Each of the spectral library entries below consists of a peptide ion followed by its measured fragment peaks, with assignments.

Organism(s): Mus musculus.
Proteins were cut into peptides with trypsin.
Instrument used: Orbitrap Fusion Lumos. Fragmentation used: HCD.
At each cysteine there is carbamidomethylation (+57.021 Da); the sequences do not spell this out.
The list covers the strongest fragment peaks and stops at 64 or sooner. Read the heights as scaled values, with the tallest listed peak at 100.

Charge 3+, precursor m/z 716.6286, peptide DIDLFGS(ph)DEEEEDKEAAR
<peaks>
m/z 167.081 (I=12)
m/z 169.097 (I=20)
m/z 169.132 (I=8)
m/z 175.119 (I=21) = y1
m/z 178.235 (I=27)
m/z 185.092 (I=9)
m/z 195.076 (I=9)
m/z 201.123 (I=100) = a2
m/z 213.087 (I=9)
m/z 226.120 (I=12)
m/z 229.118 (I=35) = b2
m/z 230.117 (I=8)
m/z 240.134 (I=19)
m/z 244.166 (I=16)
m/z 288.132 (I=7)
m/z 292.919 (I=10)
m/z 310.087 (I=13)
m/z 318.711 (I=8)
m/z 326.175 (I=9)
m/z 344.146 (I=34) = b3
m/z 365.650 (I=9)
m/z 394.121 (I=11)
m/z 407.144 (I=8)
m/z 463.233 (I=8)
m/z 478.212 (I=16)
m/z 493.251 (I=9)
m/z 517.767 (I=8)
m/z 574.330 (I=13) = y5
m/z 598.245 (I=9)
m/z 601.256 (I=8)
m/z 619.276 (I=16)
m/z 632.323 (I=13)
m/z 645.689 (I=8)
m/z 684.321 (I=9)
m/z 695.292 (I=17) = y12-H3PO4++
m/z 706.288 (I=10)
m/z 723.804 (I=55) = y13-H3PO4++
m/z 757.347 (I=10)
m/z 788.827 (I=12)
m/z 797.339 (I=37) = y14-H3PO4++
m/z 818.415 (I=12) = y7
m/z 819.385 (I=13)
m/z 820.435 (I=11)
m/z 828.448 (I=26)
m/z 829.451 (I=39)
m/z 844.404 (I=17)
m/z 853.875 (I=9) = y15-H3PO4++
m/z 911.404 (I=18) = y16-H3PO4++
m/z 913.423 (I=12)
m/z 947.451 (I=24) = y8
m/z 1076.492 (I=12) = y9
m/z 1321.507 (I=11)
</peaks>
ID confidence: firm

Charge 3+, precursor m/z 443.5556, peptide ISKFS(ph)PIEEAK
<peaks>
m/z 120.081 (I=11) = F immonium
m/z 129.092 (I=5)
m/z 129.102 (I=100) = y1-H2O
m/z 130.086 (I=13) = y1-NH3
m/z 136.077 (I=2)
m/z 139.212 (I=2)
m/z 147.113 (I=22) = y1
m/z 164.643 (I=2)
m/z 167.082 (I=4)
m/z 173.128 (I=8) = a2
m/z 175.119 (I=5)
m/z 178.238 (I=4)
m/z 183.150 (I=4)
m/z 195.077 (I=3)
m/z 198.124 (I=4) = SK-H2O internal
m/z 199.107 (I=5)
m/z 200.139 (I=5) = y2-H2O
m/z 201.123 (I=7) = b2
m/z 213.683 (I=3)
m/z 216.134 (I=22) = SK internal
m/z 218.150 (I=33) = y2
m/z 251.151 (I=3)
m/z 259.092 (I=3) = EE internal
m/z 268.129 (I=3)
m/z 280.165 (I=4)
m/z 286.156 (I=4) = y5-H2O++
m/z 307.687 (I=7)
m/z 314.155 (I=4)
m/z 322.189 (I=4)
m/z 329.183 (I=12) = y3-H2O
m/z 345.193 (I=9) = SKF-H2O internal
m/z 347.193 (I=7) = y3
m/z 363.201 (I=8) = SKF internal
m/z 364.226 (I=5)
m/z 399.216 (I=4)
m/z 410.894 (I=3) = prec-H3PO4+++
m/z 432.225 (I=13)
m/z 451.734 (I=6) = y8-H3PO4++
m/z 458.226 (I=9) = y4-H2O
m/z 469.233 (I=5)
m/z 476.235 (I=24) = y4
m/z 501.282 (I=3)
m/z 515.790 (I=6)
m/z 529.281 (I=7)
m/z 538.249 (I=4)
m/z 556.273 (I=5)
m/z 559.299 (I=26) = y10-H3PO4++
m/z 589.321 (I=10) = y5
m/z 608.286 (I=12) = y10++
m/z 614.366 (I=6)
m/z 617.313 (I=3)
m/z 642.362 (I=6) = b6-H3PO4
m/z 685.320 (I=8)
m/z 686.373 (I=24) = y6
m/z 712.345 (I=8)
m/z 755.398 (I=13) = y7-H3PO4
m/z 756.379 (I=8)
m/z 771.399 (I=5)
m/z 783.390 (I=11)
m/z 824.377 (I=4)
m/z 900.449 (I=9)
m/z 902.461 (I=58) = y8-H3PO4
m/z 972.497 (I=4)
m/z 1000.437 (I=5) = y8
</peaks>
ID confidence: firm